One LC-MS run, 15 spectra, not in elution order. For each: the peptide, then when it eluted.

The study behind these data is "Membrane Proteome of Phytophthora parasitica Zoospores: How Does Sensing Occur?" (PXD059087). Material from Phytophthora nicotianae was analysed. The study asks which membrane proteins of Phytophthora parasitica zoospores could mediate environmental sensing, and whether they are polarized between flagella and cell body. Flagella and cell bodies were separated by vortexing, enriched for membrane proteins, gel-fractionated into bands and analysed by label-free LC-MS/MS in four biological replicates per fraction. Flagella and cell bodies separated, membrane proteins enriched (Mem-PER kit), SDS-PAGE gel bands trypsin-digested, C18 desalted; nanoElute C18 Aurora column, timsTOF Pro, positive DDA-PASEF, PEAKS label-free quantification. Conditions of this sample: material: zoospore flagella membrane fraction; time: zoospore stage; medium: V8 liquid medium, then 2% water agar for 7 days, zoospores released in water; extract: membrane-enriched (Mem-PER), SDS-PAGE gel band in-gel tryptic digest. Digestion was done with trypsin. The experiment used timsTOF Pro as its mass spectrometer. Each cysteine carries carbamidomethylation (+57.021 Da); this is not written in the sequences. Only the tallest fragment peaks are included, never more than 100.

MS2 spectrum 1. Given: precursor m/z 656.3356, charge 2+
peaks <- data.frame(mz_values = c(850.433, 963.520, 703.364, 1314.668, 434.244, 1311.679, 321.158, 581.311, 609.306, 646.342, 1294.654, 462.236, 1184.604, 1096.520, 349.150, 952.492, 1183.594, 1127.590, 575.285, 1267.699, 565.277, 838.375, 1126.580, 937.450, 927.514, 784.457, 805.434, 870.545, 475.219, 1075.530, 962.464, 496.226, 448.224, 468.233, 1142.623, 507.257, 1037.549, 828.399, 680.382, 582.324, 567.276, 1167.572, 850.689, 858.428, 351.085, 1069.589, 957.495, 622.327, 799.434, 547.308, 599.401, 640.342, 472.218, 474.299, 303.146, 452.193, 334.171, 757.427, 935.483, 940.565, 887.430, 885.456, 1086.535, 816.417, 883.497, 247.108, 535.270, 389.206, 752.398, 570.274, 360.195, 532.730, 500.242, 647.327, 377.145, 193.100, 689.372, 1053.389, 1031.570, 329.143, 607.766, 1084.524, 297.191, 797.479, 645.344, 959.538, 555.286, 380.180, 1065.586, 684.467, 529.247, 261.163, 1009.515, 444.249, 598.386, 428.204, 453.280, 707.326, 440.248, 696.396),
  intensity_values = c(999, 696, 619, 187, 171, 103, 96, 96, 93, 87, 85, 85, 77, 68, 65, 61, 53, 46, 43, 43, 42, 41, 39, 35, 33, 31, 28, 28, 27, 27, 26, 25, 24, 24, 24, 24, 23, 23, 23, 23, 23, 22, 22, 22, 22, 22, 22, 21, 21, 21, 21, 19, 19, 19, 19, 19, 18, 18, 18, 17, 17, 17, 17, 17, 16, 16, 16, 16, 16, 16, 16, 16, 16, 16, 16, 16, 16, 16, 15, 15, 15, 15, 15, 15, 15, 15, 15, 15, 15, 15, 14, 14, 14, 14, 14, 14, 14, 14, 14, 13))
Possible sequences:
* GAGYLFGGDVVEK: 0.99
Explained peaks:
850.433	y8
963.520	y9
703.364	y7
434.244	a5
321.158	a4
581.311	a6
609.306	b6
646.342	y6
462.236	b5
1184.604	y11 M+1
349.150	b4
1183.594	y11
1127.590	y10 M+1
838.375	b9
1126.580	y10
937.450	b10
474.299	y4
647.327	parent-H2O++
377.145	int FGGD
555.286	y10-NH3++
261.163	int LF
RT: 28.3 min

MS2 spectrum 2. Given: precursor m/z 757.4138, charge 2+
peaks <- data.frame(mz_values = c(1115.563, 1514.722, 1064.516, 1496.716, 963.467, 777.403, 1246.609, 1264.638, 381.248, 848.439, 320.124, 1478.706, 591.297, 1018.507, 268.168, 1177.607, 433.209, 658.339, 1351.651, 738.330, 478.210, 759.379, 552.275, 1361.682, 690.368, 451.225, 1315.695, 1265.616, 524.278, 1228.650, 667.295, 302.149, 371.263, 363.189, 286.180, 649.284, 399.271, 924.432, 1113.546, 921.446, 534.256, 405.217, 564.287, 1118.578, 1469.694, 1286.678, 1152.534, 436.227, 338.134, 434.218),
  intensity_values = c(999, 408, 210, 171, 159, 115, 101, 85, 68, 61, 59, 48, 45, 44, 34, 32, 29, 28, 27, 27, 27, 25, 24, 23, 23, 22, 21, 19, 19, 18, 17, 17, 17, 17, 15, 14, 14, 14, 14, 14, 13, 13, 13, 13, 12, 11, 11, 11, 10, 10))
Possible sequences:
* VVSIPPSGNVQNFR: 0.99
Explained peaks:
1115.563	y10
777.403	y6
381.248	b4-H2O
1018.507	y9
268.168	b3-H2O
658.339	y12++
552.275	int PPSGNV
1315.695	y12
1228.650	y11
286.180	b3
921.446	y8
564.287	y4
436.227	y3
Probably co-isolated: YSSLTDASVLDTDK (2+), giving b3 338.134, y3 363.189, y5 591.297, b6 667.295, y6 690.368, b7 738.330, y8 848.439, b9 924.432, y9 963.467, y10 1064.516
RT: 25.2 min

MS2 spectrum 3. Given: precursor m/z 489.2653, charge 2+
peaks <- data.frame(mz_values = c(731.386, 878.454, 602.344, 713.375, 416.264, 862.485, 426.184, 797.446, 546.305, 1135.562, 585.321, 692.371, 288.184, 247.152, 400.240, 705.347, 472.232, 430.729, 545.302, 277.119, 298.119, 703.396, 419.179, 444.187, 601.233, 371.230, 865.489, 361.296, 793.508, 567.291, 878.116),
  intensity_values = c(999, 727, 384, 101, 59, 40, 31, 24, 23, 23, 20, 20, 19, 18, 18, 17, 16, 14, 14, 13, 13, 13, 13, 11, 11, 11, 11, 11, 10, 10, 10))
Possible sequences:
* VFEWQLR: 0.99
Explained peaks:
731.386	y5
878.454	y6
602.344	y4
713.375	y5-H2O
416.264	y3
585.321	y4-NH3
430.729	y6-H2O++
277.119	int FE
444.187	int EWQ
RT: 28.6 min

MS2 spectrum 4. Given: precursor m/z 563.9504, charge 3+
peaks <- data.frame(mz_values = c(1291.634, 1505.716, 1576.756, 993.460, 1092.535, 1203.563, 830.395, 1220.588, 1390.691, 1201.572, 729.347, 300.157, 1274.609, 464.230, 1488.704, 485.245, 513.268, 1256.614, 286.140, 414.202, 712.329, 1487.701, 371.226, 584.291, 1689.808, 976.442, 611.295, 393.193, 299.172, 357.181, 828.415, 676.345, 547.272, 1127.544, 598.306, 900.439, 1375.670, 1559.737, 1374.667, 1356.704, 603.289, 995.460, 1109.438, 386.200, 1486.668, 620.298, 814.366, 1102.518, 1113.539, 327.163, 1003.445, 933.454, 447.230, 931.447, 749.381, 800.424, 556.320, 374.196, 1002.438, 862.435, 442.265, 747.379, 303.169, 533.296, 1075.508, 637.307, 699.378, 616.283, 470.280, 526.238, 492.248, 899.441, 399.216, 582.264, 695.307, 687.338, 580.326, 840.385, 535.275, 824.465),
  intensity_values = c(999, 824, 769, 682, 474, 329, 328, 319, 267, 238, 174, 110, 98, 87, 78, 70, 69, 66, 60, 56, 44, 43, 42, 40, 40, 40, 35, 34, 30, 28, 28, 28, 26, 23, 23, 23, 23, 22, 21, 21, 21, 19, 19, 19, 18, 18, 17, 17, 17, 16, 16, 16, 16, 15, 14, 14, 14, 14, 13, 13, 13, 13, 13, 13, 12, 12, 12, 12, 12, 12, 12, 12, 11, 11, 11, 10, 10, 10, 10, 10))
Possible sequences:
* IADVAQVYTQHASMR: 0.99
Explained peaks:
1291.634	y11
1505.716	y13
1576.756	y14
993.460	y8
1092.535	y9
1203.563	y10-NH3
830.395	y7
1220.588	y10
1390.691	y12
729.347	y6
300.157	b3
1274.609	y11-NH3
464.230	y4
1488.704	y13-NH3
286.140	int ADV
414.202	int DVAQ
712.329	y6-NH3
1487.701	y13-H2O
976.442	y8-NH3
393.193	y3
299.172	int VAQ
357.181	int ADVA
1559.737	y14-NH3
1075.508	y9-NH3
637.307	y11-H2O++
492.248	int QVYT
687.338	y12-NH3++
RT: 20.0 min

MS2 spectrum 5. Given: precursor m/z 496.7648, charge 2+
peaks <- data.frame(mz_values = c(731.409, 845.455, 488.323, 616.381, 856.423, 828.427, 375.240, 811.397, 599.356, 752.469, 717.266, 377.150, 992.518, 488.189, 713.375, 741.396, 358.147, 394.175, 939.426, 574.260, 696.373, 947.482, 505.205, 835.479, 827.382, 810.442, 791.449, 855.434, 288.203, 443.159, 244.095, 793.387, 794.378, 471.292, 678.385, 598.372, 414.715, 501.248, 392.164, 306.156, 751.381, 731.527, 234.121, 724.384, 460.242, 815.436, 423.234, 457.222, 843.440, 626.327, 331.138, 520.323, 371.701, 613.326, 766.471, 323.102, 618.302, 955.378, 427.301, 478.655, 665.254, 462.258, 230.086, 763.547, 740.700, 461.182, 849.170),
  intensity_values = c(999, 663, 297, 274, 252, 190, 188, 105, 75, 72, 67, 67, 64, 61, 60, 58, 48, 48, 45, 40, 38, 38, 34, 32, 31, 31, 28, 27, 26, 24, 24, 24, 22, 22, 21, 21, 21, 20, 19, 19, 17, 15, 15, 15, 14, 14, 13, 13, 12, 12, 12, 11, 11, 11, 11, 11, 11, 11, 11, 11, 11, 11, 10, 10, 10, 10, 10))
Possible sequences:
* FNDQISLR: 0.99
Explained peaks:
731.409	y6
845.455	y7
488.323	y4
616.381	y5
828.427	y7-NH3
375.240	y3
599.356	y5-NH3
377.150	b3
992.518	parent
488.189	b4-NH3
505.205	b4
288.203	y2
244.095	int DQ
471.292	y4-NH3
598.372	y5-H2O
414.715	y7-NH3++
234.121	a2
423.234	y7++
618.302	b5
RT: 19.7 min

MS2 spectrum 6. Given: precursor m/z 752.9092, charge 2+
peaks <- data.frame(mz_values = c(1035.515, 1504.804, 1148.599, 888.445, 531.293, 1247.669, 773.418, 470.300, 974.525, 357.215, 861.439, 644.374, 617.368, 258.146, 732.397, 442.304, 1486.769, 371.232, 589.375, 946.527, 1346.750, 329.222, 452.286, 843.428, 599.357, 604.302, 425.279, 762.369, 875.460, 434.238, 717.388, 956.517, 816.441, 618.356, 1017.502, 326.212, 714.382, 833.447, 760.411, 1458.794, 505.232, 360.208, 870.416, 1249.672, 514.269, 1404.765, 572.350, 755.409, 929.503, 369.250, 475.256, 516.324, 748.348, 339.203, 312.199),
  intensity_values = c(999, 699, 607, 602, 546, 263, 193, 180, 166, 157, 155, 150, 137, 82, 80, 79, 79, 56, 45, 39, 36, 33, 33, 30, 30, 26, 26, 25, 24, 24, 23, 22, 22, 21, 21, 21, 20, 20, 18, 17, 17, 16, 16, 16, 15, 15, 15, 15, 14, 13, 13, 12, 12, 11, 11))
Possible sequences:
* TGVVLFDEIPSTAR: 0.99
Explained peaks:
1035.515	y9
1504.804	parent
1148.599	y10
888.445	y8
531.293	y5
1247.669	y11
773.418	y7
470.300	b5
974.525	b9
357.215	b4
861.439	b8
644.374	y6
617.368	b6
258.146	b3
732.397	b7
442.304	a5
589.375	a6
946.527	a9
329.222	a4
452.286	b5-H2O
843.428	b8-H2O
599.357	b6-H2O
434.238	y4
956.517	b9-H2O
1017.502	y9-H2O
714.382	b7-H2O
833.447	a8
505.232	int LFDE
514.269	y5-NH3
755.409	y7-H2O
369.250	int GVVL
475.256	int VLFD
339.203	b4-H2O
RT: 33.1 min

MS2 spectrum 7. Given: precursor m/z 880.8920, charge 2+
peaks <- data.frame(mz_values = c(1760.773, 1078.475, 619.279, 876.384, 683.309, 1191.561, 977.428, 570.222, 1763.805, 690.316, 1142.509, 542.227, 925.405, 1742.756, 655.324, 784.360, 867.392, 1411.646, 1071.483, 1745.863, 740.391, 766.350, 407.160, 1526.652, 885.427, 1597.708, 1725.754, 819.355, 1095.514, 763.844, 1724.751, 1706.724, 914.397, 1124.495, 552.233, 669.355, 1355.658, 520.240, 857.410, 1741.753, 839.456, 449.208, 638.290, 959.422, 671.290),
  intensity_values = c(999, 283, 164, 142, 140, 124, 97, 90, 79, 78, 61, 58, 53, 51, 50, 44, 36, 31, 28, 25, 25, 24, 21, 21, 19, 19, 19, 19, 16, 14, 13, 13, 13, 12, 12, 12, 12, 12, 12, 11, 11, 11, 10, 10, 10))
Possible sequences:
* YADGYITTGEAPEDMK: 0.99
Explained peaks:
1760.773	parent
1078.475	y10
619.279	y5
876.384	y8
683.309	b6
1191.561	y11
977.428	y9
570.222	b5
690.316	y6
1142.509	b11
542.227	a5
784.360	b7
867.392	b8-H2O
1411.646	y13
1071.483	b10
766.350	b7-H2O
407.160	b4
1526.652	y14
1597.708	y15
819.355	y7
763.844	y14++
1124.495	b11-H2O
449.208	int DGYI
959.422	y9-H2O
RT: 23.3 min

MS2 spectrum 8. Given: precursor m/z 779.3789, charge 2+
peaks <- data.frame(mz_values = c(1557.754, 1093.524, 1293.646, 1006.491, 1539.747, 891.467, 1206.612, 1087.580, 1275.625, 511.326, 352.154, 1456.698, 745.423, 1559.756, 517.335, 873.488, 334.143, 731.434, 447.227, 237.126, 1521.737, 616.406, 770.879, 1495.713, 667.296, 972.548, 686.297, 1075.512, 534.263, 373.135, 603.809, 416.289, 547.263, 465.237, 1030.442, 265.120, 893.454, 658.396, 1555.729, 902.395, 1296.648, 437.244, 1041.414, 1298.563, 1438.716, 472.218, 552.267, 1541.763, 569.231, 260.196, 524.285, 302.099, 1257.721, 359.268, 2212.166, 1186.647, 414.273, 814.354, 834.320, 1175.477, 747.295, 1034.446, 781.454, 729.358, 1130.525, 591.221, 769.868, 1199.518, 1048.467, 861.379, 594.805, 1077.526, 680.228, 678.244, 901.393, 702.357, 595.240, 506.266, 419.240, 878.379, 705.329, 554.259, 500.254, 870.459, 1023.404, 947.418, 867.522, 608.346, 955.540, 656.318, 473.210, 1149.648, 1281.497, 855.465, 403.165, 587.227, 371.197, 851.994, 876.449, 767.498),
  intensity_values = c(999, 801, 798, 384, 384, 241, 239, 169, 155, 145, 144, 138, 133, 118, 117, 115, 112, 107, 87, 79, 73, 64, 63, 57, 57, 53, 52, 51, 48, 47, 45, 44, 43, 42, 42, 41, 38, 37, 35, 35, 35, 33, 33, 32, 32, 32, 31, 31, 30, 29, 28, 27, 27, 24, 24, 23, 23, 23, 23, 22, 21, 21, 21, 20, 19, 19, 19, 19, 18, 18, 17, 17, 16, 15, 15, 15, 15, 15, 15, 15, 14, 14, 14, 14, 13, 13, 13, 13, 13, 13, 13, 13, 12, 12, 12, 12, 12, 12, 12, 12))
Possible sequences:
* TYSLSDCDVTGVLK: 0.99
Explained peaks:
1557.754	parent
1093.524	y10
1293.646	y12
1006.491	y9
891.467	y8
1206.612	y11
1275.625	y12-H2O
352.154	b3
1456.698	y13
517.335	y5
334.143	b3-H2O
731.434	y7
447.227	b4-H2O
237.126	a2
616.406	y6
667.296	b6
1075.512	y10-H2O
534.263	b5-H2O
603.809	y11++
416.289	y4
547.263	y10++
465.237	b4
265.120	b2
437.244	a4
1041.414	b9
1298.563	b12
552.267	b5
260.196	y2
359.268	y3
594.805	y11-H2O++
1023.404	b9-H2O
Probably co-isolated: DADAVDVQSFPPVAK (2+), giving b3 302.099, b4 373.135, y4 414.273, y5 511.326, y6 658.396, y7 745.423, y8 873.488, b9 901.393, b10 1048.467, y10 1087.580, y11 1186.647
RT: 29.3 min

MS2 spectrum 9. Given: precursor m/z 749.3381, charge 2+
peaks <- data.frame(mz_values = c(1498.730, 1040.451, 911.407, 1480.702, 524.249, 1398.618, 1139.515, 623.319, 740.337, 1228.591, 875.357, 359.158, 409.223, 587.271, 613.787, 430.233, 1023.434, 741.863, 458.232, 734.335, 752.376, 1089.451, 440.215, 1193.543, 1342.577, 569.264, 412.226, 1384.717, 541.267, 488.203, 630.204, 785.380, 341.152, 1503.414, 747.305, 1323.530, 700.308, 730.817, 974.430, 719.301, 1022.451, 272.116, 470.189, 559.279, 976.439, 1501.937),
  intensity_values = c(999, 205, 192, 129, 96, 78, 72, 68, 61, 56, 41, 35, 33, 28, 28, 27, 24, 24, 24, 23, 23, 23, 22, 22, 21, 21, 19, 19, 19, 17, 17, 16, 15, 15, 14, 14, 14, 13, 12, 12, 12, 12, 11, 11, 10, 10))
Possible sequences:
* VGDSVECQVDYAR: 0.99
Explained peaks:
1040.451	y8
911.407	y7
524.249	y4
1398.618	y12
1139.515	y9
623.319	y5
740.337	parent-H2O++
875.357	b8
359.158	b4
409.223	y3
587.271	b6
613.787	y10++
430.233	a5
1023.434	y8-NH3
458.232	b5
734.335	y6-NH3
1089.451	b10
440.215	b5-H2O
569.264	b6-H2O
341.152	b4-H2O
747.305	b7
1323.530	b12
974.430	b9
1022.451	y8-H2O
559.279	a6
RT: 15.9 min

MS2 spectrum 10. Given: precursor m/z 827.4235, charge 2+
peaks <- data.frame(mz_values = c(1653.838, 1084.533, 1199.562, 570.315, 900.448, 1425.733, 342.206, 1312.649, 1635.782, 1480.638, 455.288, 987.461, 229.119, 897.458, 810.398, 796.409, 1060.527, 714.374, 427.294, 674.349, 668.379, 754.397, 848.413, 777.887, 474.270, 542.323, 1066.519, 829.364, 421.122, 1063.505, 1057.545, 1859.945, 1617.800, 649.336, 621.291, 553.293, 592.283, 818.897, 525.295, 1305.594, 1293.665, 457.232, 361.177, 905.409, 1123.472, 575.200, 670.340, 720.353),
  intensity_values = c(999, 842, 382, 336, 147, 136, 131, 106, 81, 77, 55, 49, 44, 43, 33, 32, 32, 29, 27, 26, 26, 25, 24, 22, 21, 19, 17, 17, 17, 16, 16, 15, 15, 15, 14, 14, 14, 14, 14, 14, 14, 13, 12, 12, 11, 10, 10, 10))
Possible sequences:
* VELLDPSPEAEIGER: 0.99
Explained peaks:
1653.838	parent
1084.533	y10
1199.562	y11
570.315	b5
900.448	y8
1425.733	y13
342.206	b3
1312.649	y12
455.288	b4
229.119	b2
427.294	a4
674.349	y6
754.397	b7
777.887	y14++
474.270	y4
542.323	a5
1066.519	y10-H2O
1293.665	b12
RT: 29.9 min

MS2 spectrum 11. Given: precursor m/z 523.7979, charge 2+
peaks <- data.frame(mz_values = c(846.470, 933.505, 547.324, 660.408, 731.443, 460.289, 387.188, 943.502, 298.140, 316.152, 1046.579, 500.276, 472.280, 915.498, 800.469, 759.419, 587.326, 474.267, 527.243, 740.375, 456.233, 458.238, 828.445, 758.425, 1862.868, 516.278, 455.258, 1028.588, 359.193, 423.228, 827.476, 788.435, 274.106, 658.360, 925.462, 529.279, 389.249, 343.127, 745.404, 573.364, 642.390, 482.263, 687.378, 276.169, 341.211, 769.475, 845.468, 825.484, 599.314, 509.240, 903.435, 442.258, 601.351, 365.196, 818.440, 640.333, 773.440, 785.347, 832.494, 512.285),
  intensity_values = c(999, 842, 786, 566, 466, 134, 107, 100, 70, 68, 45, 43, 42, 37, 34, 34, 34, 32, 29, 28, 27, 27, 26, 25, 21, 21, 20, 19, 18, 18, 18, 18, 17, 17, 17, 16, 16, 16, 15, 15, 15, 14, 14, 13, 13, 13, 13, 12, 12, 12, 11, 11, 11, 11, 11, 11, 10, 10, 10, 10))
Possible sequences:
* LSDALSALTR: 0.99
Explained peaks:
846.470	y8
933.505	y9
547.324	y5
660.408	y6
731.443	y7
460.289	y4
387.188	b4
298.140	b3-H2O
316.152	b3
500.276	b5
472.280	a5
915.498	y9-H2O
359.193	a4
274.106	int SDA
389.249	y3
642.390	y6-H2O
482.263	b5-H2O
276.169	y2
640.333	b7-H2O
RT: 26.2 min

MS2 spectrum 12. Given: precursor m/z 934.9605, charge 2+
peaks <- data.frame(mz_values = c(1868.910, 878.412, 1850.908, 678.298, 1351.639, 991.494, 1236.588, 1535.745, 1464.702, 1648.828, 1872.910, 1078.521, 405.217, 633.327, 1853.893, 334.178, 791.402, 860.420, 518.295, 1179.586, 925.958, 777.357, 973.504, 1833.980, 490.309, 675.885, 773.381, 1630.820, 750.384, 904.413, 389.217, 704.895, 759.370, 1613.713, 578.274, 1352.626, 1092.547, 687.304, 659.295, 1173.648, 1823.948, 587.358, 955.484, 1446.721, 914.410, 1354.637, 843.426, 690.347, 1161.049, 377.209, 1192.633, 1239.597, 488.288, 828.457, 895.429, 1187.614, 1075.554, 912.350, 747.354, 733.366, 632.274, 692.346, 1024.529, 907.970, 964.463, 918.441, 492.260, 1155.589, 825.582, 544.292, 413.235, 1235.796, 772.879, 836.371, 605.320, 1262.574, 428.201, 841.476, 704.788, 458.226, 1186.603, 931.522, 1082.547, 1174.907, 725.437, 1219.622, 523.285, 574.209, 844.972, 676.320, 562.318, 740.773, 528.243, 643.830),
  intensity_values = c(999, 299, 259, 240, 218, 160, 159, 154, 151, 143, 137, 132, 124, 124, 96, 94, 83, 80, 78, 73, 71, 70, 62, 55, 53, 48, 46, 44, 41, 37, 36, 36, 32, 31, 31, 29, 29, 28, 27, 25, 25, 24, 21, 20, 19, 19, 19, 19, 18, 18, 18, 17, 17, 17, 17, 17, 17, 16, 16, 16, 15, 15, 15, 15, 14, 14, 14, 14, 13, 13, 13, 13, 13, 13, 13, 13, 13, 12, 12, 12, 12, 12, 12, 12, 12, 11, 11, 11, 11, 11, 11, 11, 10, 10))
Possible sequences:
* GYIAIDGTSLTVCEVDR: 0.99
Explained peaks:
1868.910	parent
878.412	b9
678.298	y5
1351.639	b13
991.494	b10
1236.588	y11
1535.745	y14
1464.702	y13
1648.828	y15
1078.521	y9
405.217	b4
633.327	b6
334.178	b3
791.402	b8
860.420	b9-H2O
518.295	b5
1179.586	y10
925.958	parent-H2O++
777.357	y6
973.504	b10-H2O
773.381	b8-H2O
1630.820	y15-H2O
389.217	y3
759.370	y14-H2O++
1092.547	b11
690.347	b7
676.320	y12++
RT: 32.2 min

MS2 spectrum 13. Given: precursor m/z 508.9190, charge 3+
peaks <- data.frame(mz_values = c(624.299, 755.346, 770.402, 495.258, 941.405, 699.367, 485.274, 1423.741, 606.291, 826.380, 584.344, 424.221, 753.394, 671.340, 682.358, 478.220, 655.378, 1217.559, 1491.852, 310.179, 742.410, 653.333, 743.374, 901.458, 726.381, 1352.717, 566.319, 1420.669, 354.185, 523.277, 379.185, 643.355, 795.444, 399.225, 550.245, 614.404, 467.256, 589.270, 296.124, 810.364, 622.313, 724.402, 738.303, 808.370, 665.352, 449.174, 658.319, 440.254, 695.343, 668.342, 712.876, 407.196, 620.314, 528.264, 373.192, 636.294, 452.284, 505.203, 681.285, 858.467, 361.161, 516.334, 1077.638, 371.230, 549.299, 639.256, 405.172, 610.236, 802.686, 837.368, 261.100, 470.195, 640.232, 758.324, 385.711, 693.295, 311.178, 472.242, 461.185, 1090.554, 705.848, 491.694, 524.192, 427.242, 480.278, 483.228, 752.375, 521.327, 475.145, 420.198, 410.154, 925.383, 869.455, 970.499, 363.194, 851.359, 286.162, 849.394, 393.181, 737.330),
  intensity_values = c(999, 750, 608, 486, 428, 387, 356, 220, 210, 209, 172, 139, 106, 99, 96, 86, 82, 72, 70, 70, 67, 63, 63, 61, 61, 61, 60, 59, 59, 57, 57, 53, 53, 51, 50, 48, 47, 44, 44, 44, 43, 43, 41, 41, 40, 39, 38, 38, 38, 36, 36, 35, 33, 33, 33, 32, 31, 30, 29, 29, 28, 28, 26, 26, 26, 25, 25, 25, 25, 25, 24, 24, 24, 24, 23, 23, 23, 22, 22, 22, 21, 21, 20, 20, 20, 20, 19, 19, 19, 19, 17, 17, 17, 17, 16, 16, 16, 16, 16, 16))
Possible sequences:
* NKELVDAMEANYK: 0.99
Explained peaks:
624.299	y5
755.346	y6
770.402	b7
495.258	y4
941.405	y8
699.367	b6
485.274	b4
606.291	y5-H2O
826.380	y7
584.344	b5
424.221	y3
310.179	y2
742.410	a7
901.458	b8
566.319	b5-H2O
399.225	int LVDA
467.256	b4-H2O
738.303	y6-NH3
808.370	y7-H2O
407.196	y3-NH3
371.230	int KEL
405.172	y7-NH3++
385.711	b7++
705.848	y12++
737.330	y6-H2O
RT: 18.0 min

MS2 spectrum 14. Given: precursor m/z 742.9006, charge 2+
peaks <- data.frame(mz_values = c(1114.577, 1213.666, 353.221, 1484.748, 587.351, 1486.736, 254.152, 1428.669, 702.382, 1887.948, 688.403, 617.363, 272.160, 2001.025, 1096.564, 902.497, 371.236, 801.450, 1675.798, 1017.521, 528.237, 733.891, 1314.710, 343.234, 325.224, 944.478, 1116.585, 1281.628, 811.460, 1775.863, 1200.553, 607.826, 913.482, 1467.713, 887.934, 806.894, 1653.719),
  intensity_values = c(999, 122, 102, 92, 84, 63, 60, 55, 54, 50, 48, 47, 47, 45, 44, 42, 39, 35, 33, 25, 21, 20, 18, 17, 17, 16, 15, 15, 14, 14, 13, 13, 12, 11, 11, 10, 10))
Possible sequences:
* GITVPDTVDPTTLR: 0.99
Explained peaks:
1114.577	y10
1213.666	y11
353.221	b4-H2O
587.351	y5
254.152	b3-H2O
702.382	y6
272.160	b3
1096.564	b11
902.497	y8
371.236	b4
801.450	y7
1017.521	y9
733.891	parent-H2O++
1314.710	y12
343.234	a4
RT: 29.8 min

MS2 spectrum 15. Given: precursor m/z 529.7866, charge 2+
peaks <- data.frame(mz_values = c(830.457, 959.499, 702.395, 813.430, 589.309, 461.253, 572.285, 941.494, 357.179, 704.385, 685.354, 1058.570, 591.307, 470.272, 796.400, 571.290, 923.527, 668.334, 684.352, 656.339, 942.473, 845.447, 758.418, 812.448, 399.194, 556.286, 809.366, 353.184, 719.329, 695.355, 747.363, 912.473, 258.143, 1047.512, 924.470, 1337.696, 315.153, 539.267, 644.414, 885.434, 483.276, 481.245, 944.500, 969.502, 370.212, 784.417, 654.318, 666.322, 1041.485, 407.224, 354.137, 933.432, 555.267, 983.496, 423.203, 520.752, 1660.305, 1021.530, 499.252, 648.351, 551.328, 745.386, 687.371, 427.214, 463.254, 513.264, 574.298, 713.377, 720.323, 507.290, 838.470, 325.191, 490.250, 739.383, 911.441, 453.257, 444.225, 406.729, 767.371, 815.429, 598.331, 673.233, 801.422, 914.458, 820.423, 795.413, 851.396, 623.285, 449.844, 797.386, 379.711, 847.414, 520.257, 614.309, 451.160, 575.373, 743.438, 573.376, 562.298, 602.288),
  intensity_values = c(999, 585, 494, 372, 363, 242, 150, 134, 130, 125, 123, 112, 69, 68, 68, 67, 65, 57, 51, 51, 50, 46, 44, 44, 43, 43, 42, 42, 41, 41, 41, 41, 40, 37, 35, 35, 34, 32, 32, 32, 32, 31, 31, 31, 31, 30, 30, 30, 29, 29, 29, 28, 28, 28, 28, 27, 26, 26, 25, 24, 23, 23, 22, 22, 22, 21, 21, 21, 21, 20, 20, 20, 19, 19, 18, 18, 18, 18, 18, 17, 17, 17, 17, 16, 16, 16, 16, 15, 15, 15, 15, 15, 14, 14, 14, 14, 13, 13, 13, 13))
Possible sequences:
* VEQLQWQK: 0.99
Explained peaks:
830.457	y6
959.499	y7
702.395	y5
813.430	y6-NH3
589.309	y4
461.253	y3
572.285	y4-NH3
941.494	y7-H2O
357.179	b3
1058.570	parent
942.473	y7-NH3
912.473	b7
258.143	y2-NH3
370.212	int QLQ
407.224	y6-NH3++
499.252	int EQLQ
444.225	y3-NH3
767.371	b6-NH3
598.331	b5
RT: 15.4 min